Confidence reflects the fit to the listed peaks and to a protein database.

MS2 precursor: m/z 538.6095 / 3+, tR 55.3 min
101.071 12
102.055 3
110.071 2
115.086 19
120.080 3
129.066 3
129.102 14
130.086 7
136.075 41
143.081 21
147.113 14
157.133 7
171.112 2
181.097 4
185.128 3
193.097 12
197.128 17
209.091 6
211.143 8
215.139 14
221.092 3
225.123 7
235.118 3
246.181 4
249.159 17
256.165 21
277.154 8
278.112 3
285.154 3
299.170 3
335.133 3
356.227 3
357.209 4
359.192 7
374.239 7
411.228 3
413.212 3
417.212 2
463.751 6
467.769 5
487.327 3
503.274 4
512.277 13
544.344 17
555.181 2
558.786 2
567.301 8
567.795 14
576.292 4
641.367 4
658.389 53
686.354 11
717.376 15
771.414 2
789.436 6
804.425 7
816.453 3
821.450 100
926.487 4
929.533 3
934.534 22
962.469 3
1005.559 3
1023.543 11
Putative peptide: ELGYQPHTLEEGIK
Chance of being right: 0.90
Modifications: none
Calculated monoisotopic mass: 1612.8097 Da
Error: -1.9 ppm
Bond coverage: 5 of 13
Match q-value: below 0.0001
Neutral mass: 1612.807 Da
Matched peaks: 147.113 [y1+] | 789.436 [y7+] | 926.487 [y8+] | 463.751 [y8++] | 1023.543 [y9+] | 512.277 [y9++] | 686.354 [y12++] | 129.102 [y1-H2O+] | 130.086 [y1-NH3+] | 503.274 [y9-H2O++] | 567.301 [y10-H2O++] | 567.795 [y10-NH3++] | 225.123 [b2-H2O+] | 102.055 [a1+] | 215.139 [a2+] | 101.071 [immonium Q] | 110.071 [immonium H] | 136.075 [immonium Y]
Probable second peptide in the scan: AAIYNGLQVK [z=2] - 143.081 [b2+] | 246.181 [y2+] | 256.165 [b3+] | 374.239 [y3+] | 487.327 [y4+] | 544.344 [y5+] | 658.389 [y6+] | 821.450 [y7+] | 934.534 [y8+]

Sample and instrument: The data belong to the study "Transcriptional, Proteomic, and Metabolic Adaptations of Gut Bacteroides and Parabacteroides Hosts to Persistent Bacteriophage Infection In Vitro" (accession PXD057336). The peptides come from proteins digested with trypsin. MS2 spectra: HCD, acquired on Orbitrap Exploris 480.